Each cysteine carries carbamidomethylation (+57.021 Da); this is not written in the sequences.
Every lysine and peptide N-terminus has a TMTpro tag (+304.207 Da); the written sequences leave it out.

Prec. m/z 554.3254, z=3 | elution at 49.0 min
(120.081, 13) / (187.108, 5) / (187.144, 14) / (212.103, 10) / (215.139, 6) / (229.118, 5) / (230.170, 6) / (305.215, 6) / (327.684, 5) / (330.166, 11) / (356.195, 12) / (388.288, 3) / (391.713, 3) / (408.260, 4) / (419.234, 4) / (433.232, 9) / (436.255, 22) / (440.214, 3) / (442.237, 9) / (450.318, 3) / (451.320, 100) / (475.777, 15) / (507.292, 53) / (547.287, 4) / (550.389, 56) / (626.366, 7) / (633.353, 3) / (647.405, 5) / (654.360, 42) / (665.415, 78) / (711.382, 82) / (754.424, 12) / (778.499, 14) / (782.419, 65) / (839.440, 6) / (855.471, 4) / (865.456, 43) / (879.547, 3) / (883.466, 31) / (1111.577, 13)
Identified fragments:
m/z 451.320: y1 +K
m/z 550.389: y2 +V
m/z 665.415: y3 +D
m/z 778.499: y4 +L
m/z 879.547: y5 +T
m/z 436.255: b1 +M
m/z 507.292: b2 +A
m/z 654.360: b3 +F
m/z 711.382: b4 +G
m/z 782.419: b5 +A
m/z 883.466: b6 +T
m/z 1111.577: b8 +LD
m/z 647.405: y3-H2O
m/z 865.456: b6-H2O
m/z 408.260: a1
m/z 626.366: a3
m/z 754.424: a5
m/z 855.471: a6
m/z 187.144: int. TL-CO
m/z 215.139: int. TL
m/z 229.118: int. LD
m/z 330.166: int. TLD
m/z 120.081: immonium F
m/z 305.215: tag ion
Call: MAFGATLDVK, probability 0.99
Chemical formula: C63[13C]14H127N13[15N]4O20S
Mass error: +1.7 ppm
Explained intensity: 87%
Bond coverage: 9 of 9
From protein: Protein transport protein Sec23B (Sec23b, Q9D662)
Order not shown by the fragments: none

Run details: Organism: Mus musculus. Protease: trypsin. Mass spectrometer Orbitrap Eclipse, fragmentation HCD.